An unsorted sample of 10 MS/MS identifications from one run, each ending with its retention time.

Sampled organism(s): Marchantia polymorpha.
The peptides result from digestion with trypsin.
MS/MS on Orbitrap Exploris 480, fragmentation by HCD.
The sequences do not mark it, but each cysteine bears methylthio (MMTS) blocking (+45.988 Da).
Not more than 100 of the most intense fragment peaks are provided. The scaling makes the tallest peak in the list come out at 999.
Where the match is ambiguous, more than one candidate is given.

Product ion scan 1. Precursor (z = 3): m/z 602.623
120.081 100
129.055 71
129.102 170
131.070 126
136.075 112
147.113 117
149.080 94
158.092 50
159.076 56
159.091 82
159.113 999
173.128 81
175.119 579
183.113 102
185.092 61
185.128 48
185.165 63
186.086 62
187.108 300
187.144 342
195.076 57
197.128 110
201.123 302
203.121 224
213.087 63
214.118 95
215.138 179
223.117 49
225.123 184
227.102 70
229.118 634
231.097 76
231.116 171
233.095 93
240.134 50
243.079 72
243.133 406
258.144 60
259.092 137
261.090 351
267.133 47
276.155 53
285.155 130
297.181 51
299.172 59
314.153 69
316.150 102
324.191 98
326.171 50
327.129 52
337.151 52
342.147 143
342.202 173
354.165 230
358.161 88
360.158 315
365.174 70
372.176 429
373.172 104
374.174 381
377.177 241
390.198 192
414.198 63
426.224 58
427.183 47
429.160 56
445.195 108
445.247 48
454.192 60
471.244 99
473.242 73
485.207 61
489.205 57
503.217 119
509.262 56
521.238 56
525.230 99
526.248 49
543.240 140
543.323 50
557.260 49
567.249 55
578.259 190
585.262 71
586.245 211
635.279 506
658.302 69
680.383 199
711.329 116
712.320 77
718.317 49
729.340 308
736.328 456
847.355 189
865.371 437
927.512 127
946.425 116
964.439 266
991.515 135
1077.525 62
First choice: SVEEVNALVETGGMNEK
Posterior probability: 99%
Fragment ions: 147.113 = y1 | 276.155 = y2 | 390.198 = y3 | 521.238 = y4 | 578.259 = y5 | 635.279 = y6 | 736.328 = y7 | 865.371 = y8 | 964.439 = y9 | 1077.525 = y10 | 187.108 = b2 | 316.150 = b3 | 445.195 = b4 | 658.302 = b6 | 729.340 = b7 | 129.102 = y1-H2O | 258.144 = y2-H2O | 373.172 = y3-NH3 | 718.317 = y7-H2O | 360.158 = y7-NH3 2+ | 847.355 = y8-H2O | 946.425 = y9-H2O | 427.183 = b4-H2O | 526.248 = b5-H2O | 711.329 = b7-H2O | 712.320 = b7-NH3 | 159.113 = a2 | 285.155 = int VNA | 299.172 = int NAL | 324.191 = int LVE-H2O | 342.202 = int LVE | 358.161 = int VEE | 414.198 = int EVNA
Elution time: 76.4 minutes

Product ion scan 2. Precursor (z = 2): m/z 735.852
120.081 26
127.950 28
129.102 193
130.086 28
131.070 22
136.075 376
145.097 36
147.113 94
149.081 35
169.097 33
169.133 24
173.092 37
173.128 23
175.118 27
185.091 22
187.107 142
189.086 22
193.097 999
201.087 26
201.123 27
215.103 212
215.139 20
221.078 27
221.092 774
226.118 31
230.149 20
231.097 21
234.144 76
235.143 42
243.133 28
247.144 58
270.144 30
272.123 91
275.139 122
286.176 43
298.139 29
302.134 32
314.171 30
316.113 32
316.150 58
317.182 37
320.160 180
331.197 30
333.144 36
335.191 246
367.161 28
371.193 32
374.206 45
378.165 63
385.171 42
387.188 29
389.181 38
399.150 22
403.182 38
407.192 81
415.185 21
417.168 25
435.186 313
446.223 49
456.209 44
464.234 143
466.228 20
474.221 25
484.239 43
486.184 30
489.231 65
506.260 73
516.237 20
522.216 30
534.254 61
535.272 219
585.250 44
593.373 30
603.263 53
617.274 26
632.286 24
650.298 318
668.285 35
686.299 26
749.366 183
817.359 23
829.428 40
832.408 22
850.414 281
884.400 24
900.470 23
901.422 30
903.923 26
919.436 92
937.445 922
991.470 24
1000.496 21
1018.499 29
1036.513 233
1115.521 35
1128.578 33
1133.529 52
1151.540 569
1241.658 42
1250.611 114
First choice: GYVDVSTVDAETSK
Posterior probability: 99%
Fragment ions: 147.113 = y1 | 234.144 = y2 | 335.191 = y3 | 464.234 = y4 | 535.272 = y5 | 650.298 = y6 | 749.366 = y7 | 850.414 = y8 | 937.445 = y9 | 1036.513 = y10 | 1151.540 = y11 | 1250.611 = y12 | 221.092 = b2 | 320.160 = b3 | 435.186 = b4 | 534.254 = b5 | 129.102 = y1-H2O | 130.086 = y1-NH3 | 317.182 = y3-H2O | 446.223 = y4-H2O | 632.286 = y6-H2O | 832.408 = y8-H2O | 919.436 = y9-H2O | 1018.499 = y10-H2O | 1133.529 = y11-H2O | 193.097 = a2 | 407.192 = a4 | 506.260 = a5 | 169.097 = int VS-H2O | 173.092 = int AE-CO | 173.128 = int TV-CO | 187.107 = int VS | 189.086 = int ST | 201.087 = int AE | 201.123 = int TV | 215.103 = int VD | 231.097 = int ET | 298.139 = int TVD-H2O | 302.134 = int DVS | 314.171 = int VDV | 316.113 = int DAE | 316.150 = int TVD | 378.165 = int YVD | 387.188 = int TVDA | 403.182 = int DVST | 415.185 = int VDAE | 136.075 = Y immonium
Elution time: 61.0 minutes

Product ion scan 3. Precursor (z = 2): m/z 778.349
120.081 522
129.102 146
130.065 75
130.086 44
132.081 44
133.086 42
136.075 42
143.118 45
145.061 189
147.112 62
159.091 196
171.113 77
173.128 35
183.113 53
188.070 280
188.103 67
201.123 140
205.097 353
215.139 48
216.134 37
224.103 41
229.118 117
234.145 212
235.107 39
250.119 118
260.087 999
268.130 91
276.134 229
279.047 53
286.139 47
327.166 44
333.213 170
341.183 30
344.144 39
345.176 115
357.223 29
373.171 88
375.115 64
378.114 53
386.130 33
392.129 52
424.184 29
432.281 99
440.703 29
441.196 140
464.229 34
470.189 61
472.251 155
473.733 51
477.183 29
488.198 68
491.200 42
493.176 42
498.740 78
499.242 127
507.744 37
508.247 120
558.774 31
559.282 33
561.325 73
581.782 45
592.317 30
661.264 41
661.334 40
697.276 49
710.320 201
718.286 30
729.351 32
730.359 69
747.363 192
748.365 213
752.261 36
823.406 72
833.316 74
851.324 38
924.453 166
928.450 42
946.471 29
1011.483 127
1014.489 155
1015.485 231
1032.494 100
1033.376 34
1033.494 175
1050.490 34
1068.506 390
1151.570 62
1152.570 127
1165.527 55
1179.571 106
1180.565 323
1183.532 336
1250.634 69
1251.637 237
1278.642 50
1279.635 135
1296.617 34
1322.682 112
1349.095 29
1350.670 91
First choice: SGDLDGSTICEVVSK
Posterior probability: 99%
Fragment ions: 147.112 = y1 | 234.145 = y2 | 333.213 = y3 | 432.281 = y4 | 561.325 = y5 | 710.320 = y6 | 823.406 = y7 | 924.453 = y8 | 1011.483 = y9 | 1068.506 = y10 | 1183.532 = y11 | 1296.617 = y12 | 145.061 = b2 | 260.087 = b3 | 373.171 = b4 | 488.198 = b5 | 129.102 = y1-H2O | 130.086 = y1-NH3 | 216.134 = y2-H2O | 1050.490 = y10-H2O | 1165.527 = y11-H2O | 470.189 = b5-H2O | 345.176 = a4 | 286.139 = int GDL | 344.144 = int DLD | 378.114 = int CEV | 392.129 = int ICE | 477.183 = int CEVV | 491.200 = int ICEV | 493.176 = int TICE
Elution time: 96.5 minutes

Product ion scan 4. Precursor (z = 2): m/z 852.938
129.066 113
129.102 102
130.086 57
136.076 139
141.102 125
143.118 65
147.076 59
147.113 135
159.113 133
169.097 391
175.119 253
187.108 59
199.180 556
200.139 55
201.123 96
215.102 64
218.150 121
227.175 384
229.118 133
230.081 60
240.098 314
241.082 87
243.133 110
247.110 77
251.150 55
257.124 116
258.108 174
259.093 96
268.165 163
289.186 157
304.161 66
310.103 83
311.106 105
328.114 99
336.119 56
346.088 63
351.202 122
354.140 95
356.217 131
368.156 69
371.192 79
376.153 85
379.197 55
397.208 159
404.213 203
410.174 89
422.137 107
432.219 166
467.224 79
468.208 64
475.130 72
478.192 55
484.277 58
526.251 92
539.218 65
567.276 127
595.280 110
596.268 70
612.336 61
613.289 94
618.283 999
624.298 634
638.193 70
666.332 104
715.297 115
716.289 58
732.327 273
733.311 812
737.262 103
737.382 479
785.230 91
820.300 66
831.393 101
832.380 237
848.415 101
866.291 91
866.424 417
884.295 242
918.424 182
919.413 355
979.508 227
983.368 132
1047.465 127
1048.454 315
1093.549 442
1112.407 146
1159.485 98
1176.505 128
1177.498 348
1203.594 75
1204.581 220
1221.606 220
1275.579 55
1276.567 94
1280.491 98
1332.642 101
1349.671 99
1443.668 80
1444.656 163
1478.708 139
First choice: LLEQQNLEIGYDAAK
Posterior probability: 99%
Fragment ions: 147.113 = y1 | 218.150 = y2 | 289.186 = y3 | 404.213 = y4 | 567.276 = y5 | 624.298 = y6 | 737.382 = y7 | 866.424 = y8 | 979.508 = y9 | 1093.549 = y10 | 1221.606 = y11 | 1349.671 = y12 | 1478.708 = y13 | 227.175 = b2 | 356.217 = b3 | 484.277 = b4 | 612.336 = b5 | 129.102 = y1-H2O | 130.086 = y1-NH3 | 200.139 = y2-H2O | 201.123 = y2-NH3 | 848.415 = y8-H2O | 1203.594 = y11-H2O | 1204.581 = y11-NH3 | 1332.642 = y12-NH3 | 666.332 = y12-H2O 2+ | 199.180 = a2 | 258.108 = int DAA | 336.119 = int GYD | 371.192 = int LEQ | 136.076 = Y immonium
Elution time: 78.2 minutes

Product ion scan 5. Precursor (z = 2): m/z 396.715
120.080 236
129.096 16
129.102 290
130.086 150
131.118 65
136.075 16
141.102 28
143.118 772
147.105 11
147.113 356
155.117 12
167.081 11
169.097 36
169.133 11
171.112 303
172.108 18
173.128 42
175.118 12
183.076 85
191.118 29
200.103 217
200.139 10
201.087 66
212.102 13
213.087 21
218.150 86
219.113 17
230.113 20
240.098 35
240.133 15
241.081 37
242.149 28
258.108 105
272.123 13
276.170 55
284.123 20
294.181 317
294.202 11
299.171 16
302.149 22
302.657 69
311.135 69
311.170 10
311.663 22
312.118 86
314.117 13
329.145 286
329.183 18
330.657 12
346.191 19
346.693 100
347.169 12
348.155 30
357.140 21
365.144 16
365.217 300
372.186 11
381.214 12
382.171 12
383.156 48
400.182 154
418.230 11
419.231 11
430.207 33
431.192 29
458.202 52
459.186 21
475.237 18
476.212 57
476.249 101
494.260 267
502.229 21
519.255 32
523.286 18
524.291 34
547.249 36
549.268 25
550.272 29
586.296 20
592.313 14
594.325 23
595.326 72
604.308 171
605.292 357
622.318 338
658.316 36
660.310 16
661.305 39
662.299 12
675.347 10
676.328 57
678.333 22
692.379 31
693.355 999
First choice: VAQEAFK
Posterior probability: 99%
Fragment ions: 147.113 = y1 | 294.181 = y2 | 365.217 = y3 | 494.260 = y4 | 622.318 = y5 | 311.663 = y5 2+ | 693.355 = y6 | 171.112 = b2 | 299.171 = b3 | 129.102 = y1-H2O | 130.086 = y1-NH3 | 276.170 = y2-H2O | 476.249 = y4-H2O | 604.308 = y5-H2O | 605.292 = y5-NH3 | 302.657 = y5-H2O 2+ | 675.347 = y6-H2O | 676.328 = y6-NH3 | 143.118 = a2 | 172.108 = int AQ-CO | 183.076 = int EA-H2O | 191.118 = int AF-CO | 200.103 = int AQ | 201.087 = int EA | 219.113 = int AF | 230.113 = int QE-CO | 240.098 = int QE-H2O | 258.108 = int QE | 311.135 = int AQE-H2O | 329.145 = int AQE | 348.155 = int EAF | 400.182 = int AQEA | 476.212 = int QEAF | 120.080 = F immonium
Elution time: 26.5 minutes

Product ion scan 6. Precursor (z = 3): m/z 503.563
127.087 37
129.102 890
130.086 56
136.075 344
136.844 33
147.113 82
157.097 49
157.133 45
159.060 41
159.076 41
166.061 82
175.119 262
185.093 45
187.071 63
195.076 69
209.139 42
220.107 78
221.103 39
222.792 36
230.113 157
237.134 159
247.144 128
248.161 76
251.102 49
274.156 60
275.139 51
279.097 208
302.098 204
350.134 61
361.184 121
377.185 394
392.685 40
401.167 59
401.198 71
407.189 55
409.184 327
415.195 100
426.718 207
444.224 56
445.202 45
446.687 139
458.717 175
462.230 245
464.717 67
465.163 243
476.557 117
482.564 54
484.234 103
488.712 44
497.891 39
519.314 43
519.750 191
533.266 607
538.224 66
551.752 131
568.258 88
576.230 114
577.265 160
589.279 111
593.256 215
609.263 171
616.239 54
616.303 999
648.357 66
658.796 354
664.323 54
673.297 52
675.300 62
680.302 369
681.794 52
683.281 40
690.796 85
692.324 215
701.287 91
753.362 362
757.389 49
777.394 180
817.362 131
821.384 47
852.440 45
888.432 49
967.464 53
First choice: KYDADVHM(ox)ATGER
Posterior probability: 99%
Fragment ions: 175.119 = y1 | 361.184 = y3 | 462.230 = y4 | 533.266 = y5 | 680.302 = y6 | 817.362 = y7 | 409.184 = y7 2+ | 458.717 = y8 2+ | 551.752 = y10 2+ | 609.263 = y11 2+ | 690.796 = y12 2+ | 407.189 = b3 | 593.256 = b5 | 692.324 = b6 | 415.195 = b7 2+ | 488.712 = b8 2+ | 444.224 = y4-H2O | 445.202 = y4-NH3 | 616.303 = y6-CH4SO | 753.362 = y7-CH4SO | 377.185 = y7-CH4SO 2+ | 426.718 = y8-CH4SO 2+ | 967.464 = y9-CH4SO | 519.750 = y10-CH4SO 2+ | 577.265 = y11-CH4SO 2+ | 658.796 = y12-CH4SO 2+ | 681.794 = y12-H2O 2+ | 274.156 = b2-H2O | 275.139 = b2-NH3 | 576.230 = b5-NH3 | 675.300 = b6-NH3 | 497.891 = precursor-NH3 3+ | 230.113 = int ATG | 302.098 = int DAD | 350.134 = int YDA | 401.167 = int DADV | 465.163 = int YDAD | 136.075 = Y immonium
Elution time: 23.9 minutes

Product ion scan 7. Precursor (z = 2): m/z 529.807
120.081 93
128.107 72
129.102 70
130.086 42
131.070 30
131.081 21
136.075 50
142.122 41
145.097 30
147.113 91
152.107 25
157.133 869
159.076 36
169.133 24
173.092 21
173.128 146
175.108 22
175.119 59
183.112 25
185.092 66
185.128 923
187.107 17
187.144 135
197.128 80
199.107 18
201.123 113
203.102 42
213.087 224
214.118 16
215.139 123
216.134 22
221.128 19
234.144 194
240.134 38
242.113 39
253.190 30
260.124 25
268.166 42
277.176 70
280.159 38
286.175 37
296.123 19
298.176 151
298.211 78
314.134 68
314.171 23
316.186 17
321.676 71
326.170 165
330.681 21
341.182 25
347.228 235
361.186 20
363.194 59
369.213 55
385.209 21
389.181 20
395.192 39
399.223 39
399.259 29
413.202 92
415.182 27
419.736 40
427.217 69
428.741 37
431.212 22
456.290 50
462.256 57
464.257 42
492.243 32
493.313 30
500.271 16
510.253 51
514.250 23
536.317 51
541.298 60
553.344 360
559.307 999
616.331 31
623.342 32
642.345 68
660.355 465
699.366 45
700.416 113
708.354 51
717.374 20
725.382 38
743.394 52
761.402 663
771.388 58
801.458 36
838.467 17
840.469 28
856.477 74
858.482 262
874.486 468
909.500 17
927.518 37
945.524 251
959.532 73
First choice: LALTTPDISK
Posterior probability: 99%
Fragment ions: 147.113 = y1 | 234.144 = y2 | 347.228 = y3 | 462.256 = y4 | 559.307 = y5 | 280.159 = y5 2+ | 660.355 = y6 | 330.681 = y6 2+ | 761.402 = y7 | 874.486 = y8 | 945.524 = y9 | 185.128 = b2 | 298.211 = b3 | 399.259 = b4 | 129.102 = y1-H2O | 130.086 = y1-NH3 | 216.134 = y2-H2O | 541.298 = y5-H2O | 642.345 = y6-H2O | 321.676 = y6-H2O 2+ | 743.394 = y7-H2O | 856.477 = y8-H2O | 428.741 = y8-H2O 2+ | 927.518 = y9-H2O | 464.257 = y9-H2O 2+ | 157.133 = a2 | 173.128 = int IS-CO | 175.108 = int TT-CO | 183.112 = int IS-H2O | 185.092 = int PD-CO | 187.144 = int LT-CO | 197.128 = int LT-H2O | 199.107 = int TP | 201.123 = int IS | 203.102 = int TT | 213.087 = int PD | 215.139 = int LT | 268.166 = int ALT-H2O | 286.175 = int ALT | 296.123 = int TPD-H2O | 298.176 = int LTT-H2O | 314.134 = int TPD | 316.186 = int LTT | 326.170 = int PDI | 413.202 = int PDIS | 415.182 = int TTPD | 427.217 = int TPDI
Elution time: 65.3 minutes

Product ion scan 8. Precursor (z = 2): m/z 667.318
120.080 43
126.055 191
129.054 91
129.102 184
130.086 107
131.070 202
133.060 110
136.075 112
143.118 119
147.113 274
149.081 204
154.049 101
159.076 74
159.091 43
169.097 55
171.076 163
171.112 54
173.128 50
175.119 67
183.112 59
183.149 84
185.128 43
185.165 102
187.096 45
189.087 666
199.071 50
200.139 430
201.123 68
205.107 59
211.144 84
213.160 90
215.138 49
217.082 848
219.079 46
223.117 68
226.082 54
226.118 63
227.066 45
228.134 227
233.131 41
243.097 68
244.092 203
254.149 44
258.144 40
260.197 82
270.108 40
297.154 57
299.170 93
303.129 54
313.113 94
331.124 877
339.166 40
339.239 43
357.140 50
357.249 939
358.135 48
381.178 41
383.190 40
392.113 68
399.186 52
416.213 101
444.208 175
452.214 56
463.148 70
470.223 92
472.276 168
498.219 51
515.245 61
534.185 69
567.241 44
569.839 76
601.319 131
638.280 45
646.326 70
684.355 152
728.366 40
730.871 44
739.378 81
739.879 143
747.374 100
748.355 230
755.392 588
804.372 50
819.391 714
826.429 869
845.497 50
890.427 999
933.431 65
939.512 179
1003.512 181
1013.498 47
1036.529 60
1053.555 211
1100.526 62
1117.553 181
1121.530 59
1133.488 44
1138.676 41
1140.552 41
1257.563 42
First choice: SENLAAM(ox)EDPLK
Posterior probability: 99%
Fragment ions: 147.113 = y1 | 260.197 = y2 | 357.249 = y3 | 472.276 = y4 | 601.319 = y5 | 748.355 = y6 | 819.391 = y7 | 890.427 = y8 | 1003.512 = y9 | 1117.553 = y10 | 217.082 = b2 | 331.124 = b3 | 444.208 = b4 | 515.245 = b5 | 129.102 = y1-H2O | 130.086 = y1-NH3 | 339.239 = y3-H2O | 684.355 = y6-CH4SO | 755.392 = y7-CH4SO | 826.429 = y8-CH4SO | 939.512 = y9-CH4SO | 1053.555 = y10-CH4SO | 1100.526 = y10-NH3 | 199.071 = b2-H2O | 313.113 = b3-H2O | 498.219 = b5-NH3 | 189.087 = a2 | 303.129 = a3 | 416.213 = a4 | 183.149 = int PL-CO | 185.128 = int LA | 200.139 = int NL-CO | 211.144 = int PL | 219.079 = int AM(ox) | 226.082 = int EN-H2O | 228.134 = int NL | 244.092 = int EN | 299.170 = int NLA | 392.113 = int M(ox)ED | 463.148 = int AM(ox)ED
Elution time: 57.6 minutes

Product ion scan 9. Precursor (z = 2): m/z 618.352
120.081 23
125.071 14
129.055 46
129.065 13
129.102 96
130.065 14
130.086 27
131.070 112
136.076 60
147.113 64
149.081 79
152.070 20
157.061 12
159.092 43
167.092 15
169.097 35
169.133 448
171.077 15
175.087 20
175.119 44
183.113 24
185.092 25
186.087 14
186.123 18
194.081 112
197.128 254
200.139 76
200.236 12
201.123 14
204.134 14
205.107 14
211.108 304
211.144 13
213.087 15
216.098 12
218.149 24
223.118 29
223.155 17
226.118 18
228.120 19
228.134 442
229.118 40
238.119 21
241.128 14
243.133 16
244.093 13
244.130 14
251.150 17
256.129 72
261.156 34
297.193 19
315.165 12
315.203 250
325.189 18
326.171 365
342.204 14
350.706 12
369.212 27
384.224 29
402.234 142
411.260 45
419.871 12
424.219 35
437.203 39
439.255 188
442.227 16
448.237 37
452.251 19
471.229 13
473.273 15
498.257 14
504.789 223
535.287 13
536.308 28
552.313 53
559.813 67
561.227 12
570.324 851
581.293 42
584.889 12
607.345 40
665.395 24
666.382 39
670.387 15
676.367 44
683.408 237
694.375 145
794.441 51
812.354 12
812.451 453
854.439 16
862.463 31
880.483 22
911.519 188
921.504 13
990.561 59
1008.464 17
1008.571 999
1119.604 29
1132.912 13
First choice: VQPVELPASPAK
Posterior probability: 99%
Fragment ions: 147.113 = y1 | 218.149 = y2 | 315.203 = y3 | 402.234 = y4 | 473.273 = y5 | 570.324 = y6 | 683.408 = y7 | 342.204 = y7 2+ | 812.451 = y8 | 911.519 = y9 | 1008.571 = y10 | 504.789 = y10 2+ | 228.134 = b2 | 325.189 = b3 | 666.382 = b6 | 921.504 = b9 | 129.102 = y1-H2O | 130.086 = y1-NH3 | 201.123 = y2-NH3 | 384.224 = y4-H2O | 552.313 = y6-H2O | 665.395 = y7-H2O | 794.441 = y8-H2O | 990.561 = y10-H2O | 1119.604 = y11-NH3 | 559.813 = y11-H2O 2+ | 211.108 = b2-NH3 | 535.287 = b5-H2O | 200.139 = a2 | 297.193 = a3 | 169.097 = int PA | 169.133 = int PV-CO | 185.092 = int SP | 197.128 = int PV | 211.144 = int LP | 226.118 = int QP | 229.118 = int VE | 238.119 = int PAS-H2O | 243.133 = int EL | 256.129 = int PAS | 326.171 = int PVE | 369.212 = int LPAS | 424.219 = int PASPA | 439.255 = int PVEL | 536.308 = int PVELP | 607.345 = int PVELPA
Elution time: 56.8 minutes

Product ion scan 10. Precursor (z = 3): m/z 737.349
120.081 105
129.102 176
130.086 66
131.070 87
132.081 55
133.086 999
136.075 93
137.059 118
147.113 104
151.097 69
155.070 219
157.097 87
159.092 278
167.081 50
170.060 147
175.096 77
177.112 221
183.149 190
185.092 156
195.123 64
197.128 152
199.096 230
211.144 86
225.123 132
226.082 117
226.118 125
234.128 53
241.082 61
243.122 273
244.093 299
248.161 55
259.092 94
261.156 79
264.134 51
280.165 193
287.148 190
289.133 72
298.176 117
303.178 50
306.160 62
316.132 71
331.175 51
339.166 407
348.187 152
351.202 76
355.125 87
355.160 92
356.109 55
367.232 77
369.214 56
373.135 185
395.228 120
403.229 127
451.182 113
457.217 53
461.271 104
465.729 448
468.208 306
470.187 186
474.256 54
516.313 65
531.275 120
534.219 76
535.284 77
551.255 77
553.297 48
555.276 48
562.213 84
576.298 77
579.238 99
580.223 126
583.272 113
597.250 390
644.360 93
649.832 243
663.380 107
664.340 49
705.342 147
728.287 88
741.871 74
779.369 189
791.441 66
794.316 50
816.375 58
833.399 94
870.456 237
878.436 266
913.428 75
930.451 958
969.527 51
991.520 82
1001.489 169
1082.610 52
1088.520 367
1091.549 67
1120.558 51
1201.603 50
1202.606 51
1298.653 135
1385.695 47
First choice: (pyro)-QLNEEMPSPLSAPQEDISNK
Posterior probability: 99%
Fragment ions: 147.113 = y1 | 261.156 = y2 | 348.187 = y3 | 461.271 = y4 | 576.298 = y5 | 705.342 = y6 | 833.399 = y7 | 930.451 = y8 | 465.729 = y8 2+ | 1001.489 = y9 | 1088.520 = y10 | 1201.603 = y11 | 1298.653 = y12 | 649.832 = y12 2+ | 1385.695 = y13 | 741.871 = y14 2+ | 225.123 = b2 | 339.166 = b3 | 468.208 = b4 | 597.250 = b5 | 728.287 = b6 | 129.102 = y1-H2O | 130.086 = y1-NH3 | 816.375 = y7-NH3 | 913.428 = y8-NH3 | 457.217 = y8-NH3 2+ | 451.182 = b4-NH3 | 579.238 = b5-H2O | 580.223 = b5-NH3 | 197.128 = a2 | 280.165 = int SPL-H2O | 298.176 = int SPL | 316.132 = int MPS | 355.125 = int NEE-H2O | 355.160 = int PQE | 369.214 = int PLSA | 373.135 = int NEE | 395.228 = int PSPL | 470.187 = int PQED | 553.297 = int PSPLSA | 583.272 = int PQEDI | 1202.606 = y11 iso1
Elution time: 103.9 minutes